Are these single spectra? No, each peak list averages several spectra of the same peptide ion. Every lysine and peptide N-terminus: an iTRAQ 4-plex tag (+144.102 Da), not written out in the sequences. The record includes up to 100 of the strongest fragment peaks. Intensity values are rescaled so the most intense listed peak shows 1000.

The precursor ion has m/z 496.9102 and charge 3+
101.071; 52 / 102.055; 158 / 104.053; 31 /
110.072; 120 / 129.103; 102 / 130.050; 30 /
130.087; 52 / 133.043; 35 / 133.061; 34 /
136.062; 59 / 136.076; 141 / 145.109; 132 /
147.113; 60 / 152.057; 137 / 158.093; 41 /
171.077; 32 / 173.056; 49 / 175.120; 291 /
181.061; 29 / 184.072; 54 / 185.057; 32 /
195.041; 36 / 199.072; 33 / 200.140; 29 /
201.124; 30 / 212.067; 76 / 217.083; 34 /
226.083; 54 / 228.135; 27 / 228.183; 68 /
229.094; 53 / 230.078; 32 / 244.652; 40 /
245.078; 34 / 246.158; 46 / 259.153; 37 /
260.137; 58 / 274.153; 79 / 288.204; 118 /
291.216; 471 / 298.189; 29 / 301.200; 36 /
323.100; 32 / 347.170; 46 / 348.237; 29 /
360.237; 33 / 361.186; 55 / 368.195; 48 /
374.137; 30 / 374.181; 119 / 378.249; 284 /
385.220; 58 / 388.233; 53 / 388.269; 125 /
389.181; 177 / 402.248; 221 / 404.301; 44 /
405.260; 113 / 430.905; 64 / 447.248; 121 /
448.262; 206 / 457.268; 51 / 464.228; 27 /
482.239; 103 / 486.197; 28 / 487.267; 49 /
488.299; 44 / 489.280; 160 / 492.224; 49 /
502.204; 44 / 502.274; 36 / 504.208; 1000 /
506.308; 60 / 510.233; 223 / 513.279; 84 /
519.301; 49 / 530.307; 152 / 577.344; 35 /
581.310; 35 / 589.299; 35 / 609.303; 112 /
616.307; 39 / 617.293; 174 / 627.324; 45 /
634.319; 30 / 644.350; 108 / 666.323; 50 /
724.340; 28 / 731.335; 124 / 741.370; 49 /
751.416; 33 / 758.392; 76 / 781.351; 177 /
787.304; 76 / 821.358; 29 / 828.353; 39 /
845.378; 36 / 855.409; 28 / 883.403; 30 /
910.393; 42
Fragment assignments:
175.120 y1+
288.204 y2+
402.248 y3+
530.307 y4+
644.350 y5+
758.392 y6+
274.153 b1+
389.181 b2+
504.208 b3+
617.293 b4+
731.335 b5+
845.378 b6+
158.093 y1-NH3+
385.220 y3-NH3+
513.279 y4-NH3+
627.324 y5-NH3+
741.370 y6-NH3+
855.409 y7-NH3+
486.197 b3-H2O+
828.353 b6-NH3+
246.158 a1+
361.186 a2+
589.299 a4+
101.071 imm. Q
102.055 imm. E
145.109 intact tag
Peptide call: EDDLNNNQNLR - 99%
Modifications: only the fixed ones | Chemical formula: C56[13C]3H97N20[15N]O24 | Calculated mass: 1487.7086 Da | Matched intensity: 40% | Residues whose order the peaks leave open: none

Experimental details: The sample was taken from Plasmodium falciparum. For these spectra the fragmentation method was HCD.